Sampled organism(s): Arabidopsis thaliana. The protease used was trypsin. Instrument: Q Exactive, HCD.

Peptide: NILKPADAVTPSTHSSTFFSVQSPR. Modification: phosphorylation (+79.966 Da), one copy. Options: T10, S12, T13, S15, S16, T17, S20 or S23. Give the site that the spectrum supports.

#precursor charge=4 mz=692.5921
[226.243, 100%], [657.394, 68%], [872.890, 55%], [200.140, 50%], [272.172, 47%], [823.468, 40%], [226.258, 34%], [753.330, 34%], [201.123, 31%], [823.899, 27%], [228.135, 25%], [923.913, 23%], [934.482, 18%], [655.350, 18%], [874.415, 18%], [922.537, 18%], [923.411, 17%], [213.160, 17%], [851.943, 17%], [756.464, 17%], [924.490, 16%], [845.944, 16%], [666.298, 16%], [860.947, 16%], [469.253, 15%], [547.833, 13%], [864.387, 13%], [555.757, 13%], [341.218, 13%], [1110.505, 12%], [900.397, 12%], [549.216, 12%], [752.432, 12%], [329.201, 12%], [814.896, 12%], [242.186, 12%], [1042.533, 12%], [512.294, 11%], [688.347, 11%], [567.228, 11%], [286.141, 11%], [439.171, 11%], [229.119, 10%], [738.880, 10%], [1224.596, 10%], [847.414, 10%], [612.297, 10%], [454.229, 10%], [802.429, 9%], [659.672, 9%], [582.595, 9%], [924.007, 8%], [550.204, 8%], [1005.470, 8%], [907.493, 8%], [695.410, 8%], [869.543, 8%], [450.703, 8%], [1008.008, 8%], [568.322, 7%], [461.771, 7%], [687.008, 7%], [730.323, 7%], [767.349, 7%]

The modification is located at S23, i.e. NILKPADAVTPSTHSSTFFSVQS[+79.9663]PR. y3 at 439.171, y4 at 567.228 and y5 at 666.298 can be matched with the modification on S23, but not with it on S20. It is S23, and not T17, that fits y5 at 666.298, y6 at 753.330 and b18++ at 934.482. For y5 at 666.298, y6 at 753.330 and b18++ at 934.482, S23 gives a match and placement on S16 gives none.

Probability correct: 0.99
Fragment annotation: a2 (200.140), VT internal (201.123), b2 (228.135), LK internal (242.186), y2 (272.172), DAV internal (286.141), b3 (341.218), y3 (439.171), y7++ (450.703), PADAV internal (454.229), b9++ (461.771), y4-H3PO4 (469.253), b10++ (512.294), y4-H2O (549.216), y4-NH3 (550.204), y4 (567.228), y5-H3PO4 (568.322), y6-H3PO4 (655.350), y5 (666.298), y12++ (730.323), b7 (752.432), y6 (753.330), y7-H3PO4 (802.429), b8 (823.468), y15-H3PO4++ (823.899), y23+++ (847.414), b17-H2O++ (851.943), b17++ (860.947), y15++ (872.890), y7 (900.397), b9 (922.537), y16++ (923.411), y16++ iso1 (923.913), b18++ (934.482), b19++ (1008.008), b20-H2O++ (1042.533), y11-H3PO4 (1224.596)